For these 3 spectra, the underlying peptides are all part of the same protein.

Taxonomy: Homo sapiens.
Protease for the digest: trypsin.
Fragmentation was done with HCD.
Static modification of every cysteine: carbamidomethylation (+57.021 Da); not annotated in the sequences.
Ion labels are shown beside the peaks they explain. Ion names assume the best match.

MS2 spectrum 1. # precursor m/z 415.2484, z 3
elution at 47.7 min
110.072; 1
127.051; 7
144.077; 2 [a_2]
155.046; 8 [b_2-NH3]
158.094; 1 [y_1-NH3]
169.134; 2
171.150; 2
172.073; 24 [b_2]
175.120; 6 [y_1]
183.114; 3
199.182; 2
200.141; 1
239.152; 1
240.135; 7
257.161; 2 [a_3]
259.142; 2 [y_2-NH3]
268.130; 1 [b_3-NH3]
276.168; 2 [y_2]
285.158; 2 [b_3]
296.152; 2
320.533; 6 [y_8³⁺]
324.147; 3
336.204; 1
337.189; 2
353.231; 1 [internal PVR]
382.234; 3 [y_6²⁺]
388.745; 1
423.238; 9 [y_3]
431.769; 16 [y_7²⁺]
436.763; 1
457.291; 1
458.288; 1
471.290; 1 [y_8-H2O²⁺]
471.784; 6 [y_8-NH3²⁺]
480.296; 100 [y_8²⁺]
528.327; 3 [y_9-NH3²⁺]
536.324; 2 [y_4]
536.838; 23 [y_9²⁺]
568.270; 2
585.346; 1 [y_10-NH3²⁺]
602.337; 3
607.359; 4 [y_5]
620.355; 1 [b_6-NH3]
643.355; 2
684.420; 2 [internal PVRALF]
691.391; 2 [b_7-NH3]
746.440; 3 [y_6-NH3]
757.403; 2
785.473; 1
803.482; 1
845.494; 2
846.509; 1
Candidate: GNLPVRALFTR
Match confidence: confident

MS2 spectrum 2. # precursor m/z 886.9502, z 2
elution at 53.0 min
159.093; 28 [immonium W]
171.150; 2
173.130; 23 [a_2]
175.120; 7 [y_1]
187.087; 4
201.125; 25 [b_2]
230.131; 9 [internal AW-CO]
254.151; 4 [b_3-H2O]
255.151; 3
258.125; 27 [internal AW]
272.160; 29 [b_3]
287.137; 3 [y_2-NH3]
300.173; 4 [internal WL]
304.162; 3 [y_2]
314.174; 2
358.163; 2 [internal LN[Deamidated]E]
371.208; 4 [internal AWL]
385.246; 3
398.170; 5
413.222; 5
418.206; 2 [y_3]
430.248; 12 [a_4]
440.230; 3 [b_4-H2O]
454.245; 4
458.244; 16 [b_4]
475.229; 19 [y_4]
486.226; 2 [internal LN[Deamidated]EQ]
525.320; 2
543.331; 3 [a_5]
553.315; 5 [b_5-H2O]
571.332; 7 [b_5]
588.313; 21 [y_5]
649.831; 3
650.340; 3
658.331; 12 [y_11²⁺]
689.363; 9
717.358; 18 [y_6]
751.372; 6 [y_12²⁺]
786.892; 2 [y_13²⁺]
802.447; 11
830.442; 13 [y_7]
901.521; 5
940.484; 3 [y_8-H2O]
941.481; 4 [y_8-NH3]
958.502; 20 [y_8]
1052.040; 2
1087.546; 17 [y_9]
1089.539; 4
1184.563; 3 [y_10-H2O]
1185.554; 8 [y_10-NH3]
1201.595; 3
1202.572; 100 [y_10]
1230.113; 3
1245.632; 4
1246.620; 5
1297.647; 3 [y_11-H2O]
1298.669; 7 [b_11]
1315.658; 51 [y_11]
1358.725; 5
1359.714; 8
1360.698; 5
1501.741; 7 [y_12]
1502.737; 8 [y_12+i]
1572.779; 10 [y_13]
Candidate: TVAWLN[Deamidated]EQLELGNER
Match confidence: confident

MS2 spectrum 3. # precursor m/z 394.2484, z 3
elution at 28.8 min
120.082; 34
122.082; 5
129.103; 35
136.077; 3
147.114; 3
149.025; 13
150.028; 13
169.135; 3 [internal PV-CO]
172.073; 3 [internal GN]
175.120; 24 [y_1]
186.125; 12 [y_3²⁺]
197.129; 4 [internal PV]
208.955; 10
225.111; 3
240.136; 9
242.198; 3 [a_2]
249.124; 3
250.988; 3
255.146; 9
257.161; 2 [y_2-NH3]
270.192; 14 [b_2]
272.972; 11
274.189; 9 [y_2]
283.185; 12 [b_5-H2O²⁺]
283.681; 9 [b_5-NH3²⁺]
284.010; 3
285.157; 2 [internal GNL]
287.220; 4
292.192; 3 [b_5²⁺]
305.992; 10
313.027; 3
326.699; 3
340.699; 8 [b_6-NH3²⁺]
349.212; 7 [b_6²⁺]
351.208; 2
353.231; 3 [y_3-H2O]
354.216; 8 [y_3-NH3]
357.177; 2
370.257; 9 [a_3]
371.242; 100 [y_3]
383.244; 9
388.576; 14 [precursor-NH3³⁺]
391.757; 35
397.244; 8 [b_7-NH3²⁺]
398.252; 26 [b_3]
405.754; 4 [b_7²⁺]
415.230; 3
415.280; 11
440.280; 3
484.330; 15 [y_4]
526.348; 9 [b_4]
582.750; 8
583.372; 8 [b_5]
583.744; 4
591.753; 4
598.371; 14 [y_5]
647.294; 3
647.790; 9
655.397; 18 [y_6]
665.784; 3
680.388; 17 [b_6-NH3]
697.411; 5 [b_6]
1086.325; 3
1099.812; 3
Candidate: RLQKGNLPVR
Match confidence: confident

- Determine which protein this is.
  Dual specificity protein phosphatase 6 (DUSP6, Q16828).

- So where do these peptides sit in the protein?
  TVAWLNEQLELGNER (19-33), RLQKGNLPVR (65-74), GNLPVRALFTR (69-79).

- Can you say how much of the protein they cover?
  That is 30 of 381 residues, so 8%.